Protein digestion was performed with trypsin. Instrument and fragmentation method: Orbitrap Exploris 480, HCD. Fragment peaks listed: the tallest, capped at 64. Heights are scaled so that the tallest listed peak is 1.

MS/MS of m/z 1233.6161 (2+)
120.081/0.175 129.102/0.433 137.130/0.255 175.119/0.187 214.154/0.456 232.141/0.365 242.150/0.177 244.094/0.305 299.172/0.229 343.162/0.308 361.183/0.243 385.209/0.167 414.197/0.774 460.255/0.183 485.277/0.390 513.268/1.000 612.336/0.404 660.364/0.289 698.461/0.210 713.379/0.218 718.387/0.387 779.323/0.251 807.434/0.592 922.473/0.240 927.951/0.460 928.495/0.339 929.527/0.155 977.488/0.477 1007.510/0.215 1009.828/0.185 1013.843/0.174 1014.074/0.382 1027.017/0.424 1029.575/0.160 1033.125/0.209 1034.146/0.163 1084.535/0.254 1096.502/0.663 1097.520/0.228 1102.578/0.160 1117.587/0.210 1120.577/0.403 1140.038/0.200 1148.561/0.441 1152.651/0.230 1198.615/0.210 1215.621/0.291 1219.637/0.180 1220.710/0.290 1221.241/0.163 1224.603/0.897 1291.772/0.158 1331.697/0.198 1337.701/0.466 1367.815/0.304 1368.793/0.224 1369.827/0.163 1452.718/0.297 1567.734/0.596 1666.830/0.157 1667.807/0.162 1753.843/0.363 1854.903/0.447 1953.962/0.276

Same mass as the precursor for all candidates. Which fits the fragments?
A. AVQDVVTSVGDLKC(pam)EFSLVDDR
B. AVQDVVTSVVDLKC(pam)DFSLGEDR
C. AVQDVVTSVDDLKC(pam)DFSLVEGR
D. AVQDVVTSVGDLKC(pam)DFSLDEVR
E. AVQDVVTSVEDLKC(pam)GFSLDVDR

C
Matched b and y ions: 16 for A, 16 for B, 26 for C, 17 for D and 16 for E.

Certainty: good, 90%
Fragment ions:
513.268,b5
1224.603,y10
414.197,b4
1096.502,y9
1567.734,y13
807.434,y7
977.488,y17++
1337.701,y11
927.951,y16++
1854.903,y16
1148.561,y20++
1027.017,y18++
612.336,b6
232.141,y2
1753.843,y15
343.162,VQD internal
244.094,QD internal
1452.718,y12
660.364,y6
1953.962,y17
1084.535,y19++
361.183,y3
922.473,y8
299.172,b3
713.379,b7
1140.038,y20-NH3++
175.119,y1
460.255,y4
120.081,imm. F
1666.830,y14